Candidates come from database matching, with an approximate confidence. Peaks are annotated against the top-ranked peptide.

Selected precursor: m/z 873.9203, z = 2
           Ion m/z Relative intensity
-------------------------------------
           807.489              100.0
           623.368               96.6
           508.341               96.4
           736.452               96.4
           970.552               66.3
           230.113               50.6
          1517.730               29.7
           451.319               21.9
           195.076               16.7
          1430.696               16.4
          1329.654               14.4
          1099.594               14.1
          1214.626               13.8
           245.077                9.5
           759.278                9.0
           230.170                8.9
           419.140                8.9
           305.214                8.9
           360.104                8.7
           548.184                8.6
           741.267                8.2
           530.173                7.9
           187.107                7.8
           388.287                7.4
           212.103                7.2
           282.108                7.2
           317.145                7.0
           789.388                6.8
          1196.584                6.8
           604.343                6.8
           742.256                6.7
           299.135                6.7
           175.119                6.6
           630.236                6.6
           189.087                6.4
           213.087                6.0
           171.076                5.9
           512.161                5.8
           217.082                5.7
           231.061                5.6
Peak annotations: y1 (451.319), y2 (508.341), y3 (623.368), y4 (736.452), y5 (807.489), y6 (970.552), y7 (1099.594), y8 (1214.626), y9 (1329.654), y10 (1430.696), y11 (1517.730), b2 (230.113), b3 (317.145), b2-H2O (212.103), b2-NH3 (213.087), b3-H2O (299.135), b6-H2O (630.236), b7-H2O (759.278), int(ST-H2O) (171.076), int(ST) (189.087), int(TD) (217.082), int(DD) (231.061), int(DE) (245.077), int(DDE) (360.104), int(STDD) (419.140), tag ion (305.214)
Leading candidate: TQSTDDEYALDGK[TMTpro] (secure)
Modifications: a TMTpro tag on K13 | Formula: C67[13C]7H116N16[15N]2O30 | Theoretical neutral mass: 1745.8280 Da | Mass error: -1.1 ppm | Matched intensity: 87% | Protein match: Rho GTPase-activating protein 5 (Arhgap5, P97393) | Organism: Mus musculus | Observed mass: 1745.826 Da | Residues the ladder does not order: T1-Q2

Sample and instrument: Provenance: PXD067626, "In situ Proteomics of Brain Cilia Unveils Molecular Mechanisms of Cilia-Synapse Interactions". Taxonomy: Mus musculus. Experimental condition: extract: streptavidin-enriched biotinylated proteins; fraction: fraction 1. Protein cleavage by trypsin. Fragmentation was carried out by HCD.